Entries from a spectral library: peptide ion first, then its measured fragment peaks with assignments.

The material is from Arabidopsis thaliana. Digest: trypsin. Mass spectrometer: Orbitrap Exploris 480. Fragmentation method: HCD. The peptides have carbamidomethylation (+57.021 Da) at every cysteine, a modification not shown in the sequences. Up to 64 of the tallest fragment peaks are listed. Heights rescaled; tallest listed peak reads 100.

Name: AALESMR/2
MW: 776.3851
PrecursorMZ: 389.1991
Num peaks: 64
120.080 2
129.053 2
129.100 14
130.085 5
136.074 8
143.079 33 b(2)
145.095 2
147.111 9
149.021 4
149.043 4
157.131 19 internal AL-CO
158.090 6 y(1)-NH3
167.053 5
175.116 22 y(1)
185.126 7 internal AL
191.083 2 internal SM-CO
199.069 2
211.140 2
215.136 20 internal LE-CO
219.076 2 internal SM
223.060 18
225.040 5
226.153 2
227.036 2
243.130 12 internal LE
249.156 2
256.161 4 b(3)
258.143 2
262.147 2
276.150 3
282.116 3
285.005 3
289.129 5 y(2)-NH3
299.056 8
301.054 3
306.154 4 y(2)
309.155 3 y(5)-H2O^2
317.214 3
318.159 4 y(5)^2
330.161 2 internal LES
352.870 2
353.897 6
354.880 15
355.012 2
355.065 22
356.064 3
371.070 2
371.908 9
372.891 7
376.160 6 y(3)-NH3
381.178 2
393.185 63 y(3)
428.255 2
458.226 2
487.189 1
496.728 2
504.214 15 y(4)-H2O
522.225 100 y(4)
600.287 2
617.298 2 y(5)-H2O
618.285 2 y(5)-NH3
635.308 84 y(5)
706.344 22 y(6)
774.391 2
Probability: 0.99

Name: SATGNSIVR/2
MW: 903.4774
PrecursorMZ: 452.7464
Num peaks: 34
127.084 5
129.101 9
131.080 100 a(2)
158.090 7 y(1)-NH3
159.074 54 b(2)
175.116 37 y(1)
210.949 7
260.121 7 b(3)
274.182 21 y(2)
275.935 8
306.116 6
338.879 31
356.888 39
364.702 11 y(7)-H2O^2
374.899 29
387.265 14 y(3)
400.219 7 y(8)-H2O^2
400.723 7
416.854 18
434.870 9
444.237 6
474.300 38 y(4)
516.260 11
516.754 6
571.317 11 y(5)-NH3
588.335 31 y(5)
594.528 6
596.669 6
628.334 13 y(6)-NH3
645.359 78 y(6)
702.376 6
728.400 5 y(7)-H2O
746.403 94 y(7)
756.394 12
Probability: 0.99